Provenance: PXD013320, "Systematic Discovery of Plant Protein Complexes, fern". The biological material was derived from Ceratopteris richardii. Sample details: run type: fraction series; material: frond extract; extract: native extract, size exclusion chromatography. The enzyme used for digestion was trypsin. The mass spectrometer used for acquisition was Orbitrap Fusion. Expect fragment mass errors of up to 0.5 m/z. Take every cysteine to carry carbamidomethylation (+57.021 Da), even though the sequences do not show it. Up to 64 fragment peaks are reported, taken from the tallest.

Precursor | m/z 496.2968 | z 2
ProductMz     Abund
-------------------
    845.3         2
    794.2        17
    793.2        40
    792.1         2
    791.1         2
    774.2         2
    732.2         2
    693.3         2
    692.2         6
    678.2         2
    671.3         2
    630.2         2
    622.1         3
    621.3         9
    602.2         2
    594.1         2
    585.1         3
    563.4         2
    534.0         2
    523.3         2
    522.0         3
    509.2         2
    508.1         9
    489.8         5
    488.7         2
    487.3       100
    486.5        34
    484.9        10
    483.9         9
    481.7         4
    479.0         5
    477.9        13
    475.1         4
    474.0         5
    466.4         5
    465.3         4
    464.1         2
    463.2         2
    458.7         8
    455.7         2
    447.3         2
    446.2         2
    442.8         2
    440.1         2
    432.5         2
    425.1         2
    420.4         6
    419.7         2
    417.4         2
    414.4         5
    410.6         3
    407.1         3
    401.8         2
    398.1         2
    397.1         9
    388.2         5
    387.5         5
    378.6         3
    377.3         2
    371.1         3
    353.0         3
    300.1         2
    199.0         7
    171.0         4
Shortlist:
1. VVTALTM[+15.9949]LK	99%
PTMs: oxidation on M7; Error: +0.7 ppm; Explained intensity: 56%; Organism: Ceratopteris richardii; Observed mass: 990.579 Da; Order not fixed by the main ion series: M7-K9
Assigned peaks: 171.0 is a2 | 199.0 is b2 | 353.0 is b4-H2O | 371.1 is b4 | 397.1 is y7²⁺ | 407.1 is y3 | 483.9 is b5 | 487.3 is p-H2O²⁺ | 508.1 is y4 | 509.2 is y4 isotope | 585.1 is b6 | 621.3 is y5 | 622.1 is y5 isotope | 692.2 is y6 | 693.3 is y6 isotope | 793.2 is y7 | 794.2 is y7 isotope